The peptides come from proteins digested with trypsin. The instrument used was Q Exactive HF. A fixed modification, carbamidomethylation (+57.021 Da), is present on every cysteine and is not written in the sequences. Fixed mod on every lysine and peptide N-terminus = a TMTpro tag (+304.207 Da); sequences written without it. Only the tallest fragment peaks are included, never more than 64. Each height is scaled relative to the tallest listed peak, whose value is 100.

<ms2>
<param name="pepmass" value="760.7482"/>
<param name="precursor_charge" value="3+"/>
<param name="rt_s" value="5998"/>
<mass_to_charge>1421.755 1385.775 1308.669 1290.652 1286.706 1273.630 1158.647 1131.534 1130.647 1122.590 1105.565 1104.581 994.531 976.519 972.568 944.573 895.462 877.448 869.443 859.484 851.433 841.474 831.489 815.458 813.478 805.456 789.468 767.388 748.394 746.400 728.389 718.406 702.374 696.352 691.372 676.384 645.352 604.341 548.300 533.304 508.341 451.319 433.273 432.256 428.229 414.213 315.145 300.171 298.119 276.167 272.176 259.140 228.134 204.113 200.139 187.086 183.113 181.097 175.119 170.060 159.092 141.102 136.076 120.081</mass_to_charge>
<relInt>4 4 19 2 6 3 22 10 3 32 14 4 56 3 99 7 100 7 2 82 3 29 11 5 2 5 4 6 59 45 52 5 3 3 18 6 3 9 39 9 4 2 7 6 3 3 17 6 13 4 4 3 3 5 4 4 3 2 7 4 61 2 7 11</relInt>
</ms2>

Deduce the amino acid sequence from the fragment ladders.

Since the precursor at m/z 760.7482 has charge 3+, its neutral mass is 2279.223 Da.

y series | from C-terminus | start H2O + H+ (19.018):
y1 175.119: +156.101 = R
y2 276.167: +101.048 = T
y? 432.256: +156.089 = a gap, perhaps R, or G + V
y? 533.304: +101.048 = T
y? 604.341: +71.037 = A
y? 691.372: +87.031 = S
y? 748.394: +57.022 = G
y? 895.462: +147.068 = F
y? 994.531: +99.069 = V
y? 1122.590: +128.059 = Q
y? 1308.669: +186.079 = W
y? 1421.755: +113.086 = L/I
Subtract the last y ion from the whole peptide (MH+): 858.48 = a gap of unknown composition

Take a proton (1.007) as the start and read the b series from the N-terminus:
b1 433.273: +432.266 = Q with the terminal +304.21
b2 548.300: +115.027 = D
b3 645.352: +97.052 = P
b4 746.400: +101.048 = T
b5 859.484: +113.084 = L/I
b6 972.568: +113.084 = L/I
b7 1158.647: +186.079 = W
b8 1286.706: +128.059 = Q
b9 1385.775: +99.069 = V

That gives QDPTLLWQVFGSAT[156.089 Da]TR; these steps do not settle the rest. L = Leu or Ile.

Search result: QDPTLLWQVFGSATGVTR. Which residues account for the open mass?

156.089 = GV (calculated 156.090)
Whole peptide: calculated 2279.223 Da, measured 2279.223.

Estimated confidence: 99%
Peak labels: 175.119 (y1), 276.167 (y2), 432.256 (y4), 533.304 (y5), 604.341 (y6), 691.372 (y7), 748.394 (y8), 895.462 (y9), 994.531 (y10), 1122.590 (y11), 1308.669 (y12), 1421.755 (y13), 433.273 (b1), 548.300 (b2), 645.352 (b3), 746.400 (b4), 859.484 (b5), 972.568 (b6), 1158.647 (b7), 1286.706 (b8), 1385.775 (b9), 259.140 (y2-NH3), 877.448 (y9-H2O), 976.519 (y10-H2O), 1104.581 (y11-H2O), 1105.565 (y11-NH3), 1290.652 (y12-H2O), 702.374 (y13-H2O(2+)), 728.389 (b4-H2O), 841.474 (b5-H2O), 718.406 (a4), 831.489 (a5), 944.573 (a6), 1130.647 (a7), 200.139 (internal-QV-CO), 228.134 (internal-QV), 272.176 (internal-LW-CO), 300.171 (internal-LW), 315.145 (internal-WQ), 414.213 (internal-WQV), 428.229 (internal-LWQ), 120.081 (imm. F), 159.092 (imm. W)